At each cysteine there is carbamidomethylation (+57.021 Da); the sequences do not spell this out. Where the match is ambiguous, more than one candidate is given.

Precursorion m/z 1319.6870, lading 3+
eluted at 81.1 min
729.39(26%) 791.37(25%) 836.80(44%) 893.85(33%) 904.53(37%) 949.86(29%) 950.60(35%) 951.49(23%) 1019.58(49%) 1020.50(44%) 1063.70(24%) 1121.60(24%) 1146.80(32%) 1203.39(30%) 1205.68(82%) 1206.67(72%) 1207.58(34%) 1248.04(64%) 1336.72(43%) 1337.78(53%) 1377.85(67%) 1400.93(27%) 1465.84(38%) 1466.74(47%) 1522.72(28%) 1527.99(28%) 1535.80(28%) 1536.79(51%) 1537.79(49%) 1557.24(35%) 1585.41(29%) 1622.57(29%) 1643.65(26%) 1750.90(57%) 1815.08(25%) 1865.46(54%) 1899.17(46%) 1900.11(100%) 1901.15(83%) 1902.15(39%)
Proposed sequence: HNELLGATIIGHDVSDLIPVLTLAQMWDITTEEVGR - highly likely, 90%
Formula: C175H282N46O56S; Calculated monoisotopic mass: 3956.0354 Da; Precursor mass error: +1.0 ppm; Intensity explained: 26%; Backbone bonds with an ion: 8 of 35; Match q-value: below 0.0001
Peaks accounted for:
| m/z | ion |
|---|---|
| 1205.68 | y(10) |
| 1206.67 | y(10) M+1 |
| 1019.58 | y(9) |
| 1899.17 | b(18) |
| 1336.72 | y(11) |
| 904.53 | y(8) |
| 893.85 | b(17)^2+ |
| 949.86 | b(18)^2+ |
| 1535.80 | y(13) |
| 791.37 | y(7) |

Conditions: Sample source (organism): Cutibacterium granulosum DSM 20700. Peptides were generated by digestion with trypsin. Instrument used: Orbitrap Fusion Lumos. Fragmentation used: CID. Expect fragment mass errors of up to 0.5 m/z.